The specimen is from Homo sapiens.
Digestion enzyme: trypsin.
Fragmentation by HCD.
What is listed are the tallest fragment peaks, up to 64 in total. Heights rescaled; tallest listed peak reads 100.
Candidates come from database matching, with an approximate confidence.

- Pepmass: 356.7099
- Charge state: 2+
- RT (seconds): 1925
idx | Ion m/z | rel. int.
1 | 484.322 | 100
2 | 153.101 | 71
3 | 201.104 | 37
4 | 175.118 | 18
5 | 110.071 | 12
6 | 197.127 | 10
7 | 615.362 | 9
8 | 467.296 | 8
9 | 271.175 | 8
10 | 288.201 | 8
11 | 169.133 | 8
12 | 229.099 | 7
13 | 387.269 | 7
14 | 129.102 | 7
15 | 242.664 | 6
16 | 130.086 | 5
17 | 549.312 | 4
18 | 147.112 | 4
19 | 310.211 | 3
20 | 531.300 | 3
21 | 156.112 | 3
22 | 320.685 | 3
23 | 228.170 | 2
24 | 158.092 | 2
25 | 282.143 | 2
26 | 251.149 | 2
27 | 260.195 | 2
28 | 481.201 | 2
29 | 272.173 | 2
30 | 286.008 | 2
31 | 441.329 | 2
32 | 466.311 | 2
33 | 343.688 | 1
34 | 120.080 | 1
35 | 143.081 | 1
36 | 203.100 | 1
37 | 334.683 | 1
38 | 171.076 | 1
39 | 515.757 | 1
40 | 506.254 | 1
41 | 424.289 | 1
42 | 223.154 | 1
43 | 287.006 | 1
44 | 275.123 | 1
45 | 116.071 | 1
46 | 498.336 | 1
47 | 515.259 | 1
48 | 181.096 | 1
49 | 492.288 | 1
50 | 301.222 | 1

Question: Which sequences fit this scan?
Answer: PMPVIR
P(correct): 99%

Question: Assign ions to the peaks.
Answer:
484.32  y4
201.10  a2
175.12  y1
197.13  int. PV
615.36  y5
467.30  y4-17
271.18  y2-17
288.20  y2
169.13  int. PV-28
229.10  b2
387.27  y3
242.66  y4^2+
310.21  int. PVI
158.09  y1-17
466.31  y4-18